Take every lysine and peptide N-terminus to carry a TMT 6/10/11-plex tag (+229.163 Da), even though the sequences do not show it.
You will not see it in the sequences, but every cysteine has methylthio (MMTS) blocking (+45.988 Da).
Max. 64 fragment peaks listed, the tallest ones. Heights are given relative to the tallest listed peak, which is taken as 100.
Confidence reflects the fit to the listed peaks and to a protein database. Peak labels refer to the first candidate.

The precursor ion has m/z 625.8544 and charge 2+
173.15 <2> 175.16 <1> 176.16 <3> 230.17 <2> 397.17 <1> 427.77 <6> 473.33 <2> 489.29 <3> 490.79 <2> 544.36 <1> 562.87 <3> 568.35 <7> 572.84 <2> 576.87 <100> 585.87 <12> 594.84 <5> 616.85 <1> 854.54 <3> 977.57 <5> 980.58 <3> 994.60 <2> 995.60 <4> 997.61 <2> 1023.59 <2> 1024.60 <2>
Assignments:
* 473.33 = y2
* 544.36 = y3
* 854.54 = y6
* 427.77 = y6 2+
* 397.17 = b1
* 576.87 = precursor-H3PO4 2+
* 616.85 = precursor-H2O 2+
* 230.17 = whole tag
Interpretation: S(ph)PGRAPK, probable
Elemental formula: C46[13C]8H94N13[15N]2O16P | Calculated mass: 1249.6950 Da | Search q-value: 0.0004 | From protein: Delta(14)-sterol reductase LBR (Lbr, Q3U9G9) | Location: 90-96 | Observed mass: 1249.694 Da | Residues the ladder does not order: P2-R4, P6-K7

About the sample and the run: Species: Mus musculus. Experimental condition: strain: C57BL/6J; material: quadriceps muscle; extract: TiO2 phosphopeptide enrichment (acetyl-lysine flow-through); sex: female; mixed groups: young, aged, aged + Corylin, pooled reference. The sample was digested using trypsin. The data come from Orbitrap Fusion Lumos.